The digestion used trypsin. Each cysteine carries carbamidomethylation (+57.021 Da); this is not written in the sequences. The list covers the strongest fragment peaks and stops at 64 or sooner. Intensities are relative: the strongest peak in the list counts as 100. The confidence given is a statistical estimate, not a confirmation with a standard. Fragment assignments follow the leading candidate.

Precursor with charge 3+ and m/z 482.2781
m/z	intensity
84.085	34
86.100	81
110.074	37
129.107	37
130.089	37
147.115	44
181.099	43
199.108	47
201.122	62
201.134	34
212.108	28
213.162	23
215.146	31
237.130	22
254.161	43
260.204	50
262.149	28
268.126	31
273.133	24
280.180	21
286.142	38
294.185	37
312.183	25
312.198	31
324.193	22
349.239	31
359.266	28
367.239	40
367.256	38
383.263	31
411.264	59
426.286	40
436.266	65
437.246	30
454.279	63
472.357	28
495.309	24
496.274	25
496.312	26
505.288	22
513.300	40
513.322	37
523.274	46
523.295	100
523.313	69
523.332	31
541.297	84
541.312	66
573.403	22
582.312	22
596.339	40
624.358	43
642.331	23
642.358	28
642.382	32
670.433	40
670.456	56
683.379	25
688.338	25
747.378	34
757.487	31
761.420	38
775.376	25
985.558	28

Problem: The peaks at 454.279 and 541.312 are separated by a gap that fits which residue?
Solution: The two peaks differ by 87.033; this matches serine (S), residue mass 87.032.

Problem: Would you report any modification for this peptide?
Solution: Yep: oxidation on M6.

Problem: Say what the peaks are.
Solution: 147.115 is y1+, 359.266 is y3+, 472.357 is y4+, 573.403 is y5+, 670.456 is y6+, 757.487 is y7+, 496.274 is y9++, 596.339 is y11++, 254.161 is b2+, 367.239 is b3+, 454.279 is b4+, 541.312 is b5+, 688.338 is b6+, 775.376 is b7+, 130.089 is y1-NH3+, 237.130 is b2-NH3+, 349.239 is b3-H2O+, 436.266 is b4-H2O+, 437.246 is b4-NH3+, 523.295 is b5-H2O+, 262.149 is b5-H2O++, 426.286 is a4+, 286.142 is internal-SPT, 411.264 is internal-PTIV

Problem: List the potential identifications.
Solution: RPLSSM(+15.99)SPTIVLK
Match confidence: confident, 99%

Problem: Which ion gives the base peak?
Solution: Ion b5-H2O+ is the peak at m/z 523.295: the first 5 residues (RPLSS), charge 1+ after loss of water.

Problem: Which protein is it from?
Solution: Glutathione hydrolase proenzyme (B0X56_08960, A0ABD6QUN9, Helicobacter pylori), residues 448 to 460 (other genes whose proteins hold it: 17).